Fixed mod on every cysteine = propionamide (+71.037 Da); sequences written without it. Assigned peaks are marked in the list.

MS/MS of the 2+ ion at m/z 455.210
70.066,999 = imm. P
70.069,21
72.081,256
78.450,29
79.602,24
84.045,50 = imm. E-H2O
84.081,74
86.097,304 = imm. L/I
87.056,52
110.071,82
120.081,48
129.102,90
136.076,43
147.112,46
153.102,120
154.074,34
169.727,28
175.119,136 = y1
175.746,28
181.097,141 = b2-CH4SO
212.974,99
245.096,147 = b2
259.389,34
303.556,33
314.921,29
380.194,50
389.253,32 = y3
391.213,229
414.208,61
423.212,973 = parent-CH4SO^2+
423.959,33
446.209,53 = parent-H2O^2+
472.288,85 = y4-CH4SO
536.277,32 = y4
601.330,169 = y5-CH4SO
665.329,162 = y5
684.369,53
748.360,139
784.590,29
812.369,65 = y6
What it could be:
1. PM(+15.99)EM(+15.99)TIR, 99%
PTMs: oxidation on M2 and oxidation on M4; Intensity explained: 65%; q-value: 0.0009; Observed mass: 908.405 Da

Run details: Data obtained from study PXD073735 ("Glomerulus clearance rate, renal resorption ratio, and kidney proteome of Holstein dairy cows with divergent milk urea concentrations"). The biological material was derived from Bos taurus. Recorded for this sample: strain: German Holstein; material: kidney cortex and medulla; medium: total mixed ration, 15% crude protein. Digestion of the proteins employed trypsin. Instrument = Q Exactive HF.